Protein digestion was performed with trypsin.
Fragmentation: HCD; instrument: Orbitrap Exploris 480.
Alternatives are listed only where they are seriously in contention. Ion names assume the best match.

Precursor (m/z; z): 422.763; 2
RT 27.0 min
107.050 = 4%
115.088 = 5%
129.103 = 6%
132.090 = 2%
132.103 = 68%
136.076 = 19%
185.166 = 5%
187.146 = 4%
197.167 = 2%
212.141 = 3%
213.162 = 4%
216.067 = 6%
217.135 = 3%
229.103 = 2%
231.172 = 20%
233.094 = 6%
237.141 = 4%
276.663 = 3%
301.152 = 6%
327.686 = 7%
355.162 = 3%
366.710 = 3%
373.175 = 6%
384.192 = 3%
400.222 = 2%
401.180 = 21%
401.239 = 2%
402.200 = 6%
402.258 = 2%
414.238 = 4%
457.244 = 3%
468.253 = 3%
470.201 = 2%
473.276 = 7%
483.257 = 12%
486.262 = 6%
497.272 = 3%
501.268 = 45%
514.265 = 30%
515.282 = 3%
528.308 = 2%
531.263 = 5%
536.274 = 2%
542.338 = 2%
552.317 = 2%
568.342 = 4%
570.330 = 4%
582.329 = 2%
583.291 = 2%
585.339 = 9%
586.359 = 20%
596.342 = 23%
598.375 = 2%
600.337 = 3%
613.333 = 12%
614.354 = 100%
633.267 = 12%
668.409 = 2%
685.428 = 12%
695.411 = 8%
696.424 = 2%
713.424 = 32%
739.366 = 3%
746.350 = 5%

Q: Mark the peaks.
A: y1 132.103; y2 231.172; b3 301.152; b4 402.200; b5 501.268; b6 614.354; b7 713.424; y2-18 213.162; b4-18 384.192; b5-18 483.257; b6-18 596.342; b7-18 695.411; a5 473.276; a6 586.359; a7 685.428; internal-GDTV 373.175

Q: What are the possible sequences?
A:
#1 KGDTVLVL (confidence 0.90)
#2 KGDTVLVI (confidence 0.05)
Mass alone cannot separate the I and L versions.